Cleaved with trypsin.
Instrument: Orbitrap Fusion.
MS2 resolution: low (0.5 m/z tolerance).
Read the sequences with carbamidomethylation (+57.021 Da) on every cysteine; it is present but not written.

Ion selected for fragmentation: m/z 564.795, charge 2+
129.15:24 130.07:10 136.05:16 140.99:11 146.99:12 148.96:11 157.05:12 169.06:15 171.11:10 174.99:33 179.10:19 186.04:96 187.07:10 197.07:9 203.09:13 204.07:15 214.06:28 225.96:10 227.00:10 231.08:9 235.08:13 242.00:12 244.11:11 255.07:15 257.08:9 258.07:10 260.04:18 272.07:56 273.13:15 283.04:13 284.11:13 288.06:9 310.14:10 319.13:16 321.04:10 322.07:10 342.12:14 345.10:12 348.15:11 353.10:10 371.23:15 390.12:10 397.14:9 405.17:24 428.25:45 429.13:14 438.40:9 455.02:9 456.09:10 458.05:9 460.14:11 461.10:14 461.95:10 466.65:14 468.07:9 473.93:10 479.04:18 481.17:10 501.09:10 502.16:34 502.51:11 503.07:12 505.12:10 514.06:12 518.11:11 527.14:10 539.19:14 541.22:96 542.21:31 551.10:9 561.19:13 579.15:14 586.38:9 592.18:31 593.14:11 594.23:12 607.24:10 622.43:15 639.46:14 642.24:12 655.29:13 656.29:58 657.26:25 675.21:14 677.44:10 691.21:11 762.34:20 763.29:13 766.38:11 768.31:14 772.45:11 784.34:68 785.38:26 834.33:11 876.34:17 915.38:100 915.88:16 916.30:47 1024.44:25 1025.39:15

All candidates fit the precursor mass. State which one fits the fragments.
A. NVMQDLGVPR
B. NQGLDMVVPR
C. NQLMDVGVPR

Answer: A

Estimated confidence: high
Interpreted peaks:
- 157.05: y1-H2O
- 174.99: y1
- 186.04: a2
- 197.07: b2-NH3
- 214.06: b2
- 255.07: y2-NH3
- 272.07: y2
- 345.10: b3
- 371.23: y3
- 428.25: y4
- 429.13: y4 M+1
- 456.09: b4-NH3
- 541.22: y5
- 542.21: y5 M+1
- 656.29: y6
- 657.26: y6 M+1
- 766.38: y7-H2O
- 784.34: y7
- 785.38: y7 M+1
- 915.38: y8